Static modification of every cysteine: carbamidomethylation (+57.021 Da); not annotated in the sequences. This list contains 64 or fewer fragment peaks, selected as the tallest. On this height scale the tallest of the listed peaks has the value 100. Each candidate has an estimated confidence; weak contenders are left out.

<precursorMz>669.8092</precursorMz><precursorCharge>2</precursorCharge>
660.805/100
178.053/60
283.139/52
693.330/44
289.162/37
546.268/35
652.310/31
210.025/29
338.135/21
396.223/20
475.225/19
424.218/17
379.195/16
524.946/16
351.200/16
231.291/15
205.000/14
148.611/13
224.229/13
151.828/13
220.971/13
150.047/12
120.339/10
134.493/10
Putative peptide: QPEYQFAADNR
Assignment confidence: very likely
Molecular formula: C58H83N17O20
Precursor mass error: +2.9 ppm
Intensity explained: 41%
Source protein: LP17136p (LP06294.5prime, Q9W3W9)
Protein positions: 70-80
Organism: Drosophila melanogaster
Measured neutral mass: 1337.604 Da
Marked peaks: 660.805 is precursor-H2O++, 693.330 is y6, 289.162 is y2, 546.268 is y5, 338.135 is b3-NH3, 475.225 is y4

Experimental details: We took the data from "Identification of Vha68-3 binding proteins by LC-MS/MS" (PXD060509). Taxon: Drosophila melanogaster. Protease used: trypsin. Measurements were performed with Orbitrap Fusion Lumos as the instrument. Charge deconvolution was applied to those fragments whose charge was readable.